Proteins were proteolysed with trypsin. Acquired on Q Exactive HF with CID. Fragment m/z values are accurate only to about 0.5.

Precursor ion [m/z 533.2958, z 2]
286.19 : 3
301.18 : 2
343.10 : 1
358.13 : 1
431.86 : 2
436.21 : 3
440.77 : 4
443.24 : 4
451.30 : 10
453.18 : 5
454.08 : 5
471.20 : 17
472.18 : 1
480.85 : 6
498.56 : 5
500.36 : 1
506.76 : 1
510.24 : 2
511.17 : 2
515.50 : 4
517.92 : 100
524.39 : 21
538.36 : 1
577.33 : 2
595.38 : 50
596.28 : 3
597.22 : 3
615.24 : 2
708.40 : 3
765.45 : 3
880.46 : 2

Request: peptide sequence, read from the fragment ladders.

Precursor at m/z 533.2958 and 2+, hence neutral mass 1064.577 Da.

y series read C-terminus first; origin at water plus a proton (19.018):
y1 451.30: +432.28 = K(+304.21)
y2 538.36: +87.06 = S
y3 595.38: +57.02 = G
y4 708.40: +113.02 = L/I
y5 765.45: +57.05 = G
y6 880.46: +115.01 = D
From the end of the y ladder to the whole peptide (MH+): 185.12 = a gap that could be A + N, or G + Q

b series, read from the N-terminus, starting from a proton (1.007):
b? 301.18: +300.17 = a gap that could be H + Y, or N + W
b? 358.13: +56.95 = G
b? 471.20: +113.07 = L/I
b? 615.24: +144.04 = a gap that could be G + S
Remaining mass between the last b ion and MH+ - H2O: 432.33 = K(+304.21)

So far the sequence reads {185.12}DGLGSK[TMTpro], with masses in place of the unread parts. L = Leu or Ile.

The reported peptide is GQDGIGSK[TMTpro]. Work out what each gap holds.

185.12 = GQ (calculated 185.080)
Whole peptide: calculated 1064.579 Da, measured 1064.577.

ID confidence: 0.99
Peak identities:
301.18,b(3)
358.13,b(4)
440.77,y(6)^2
443.24,a(5)
451.30,y(1)
453.18,b(5)-18
454.08,b(5)-17
471.20,b(5)
472.18,b(5) isotope
510.24,b(6)-18
524.39,precursor-18^2
538.36,y(2)
577.33,y(3)-18
595.38,y(3)
596.28,y(3) isotope
597.22,b(7)-18
615.24,b(7)
708.40,y(4)
765.45,y(5)
880.46,y(6)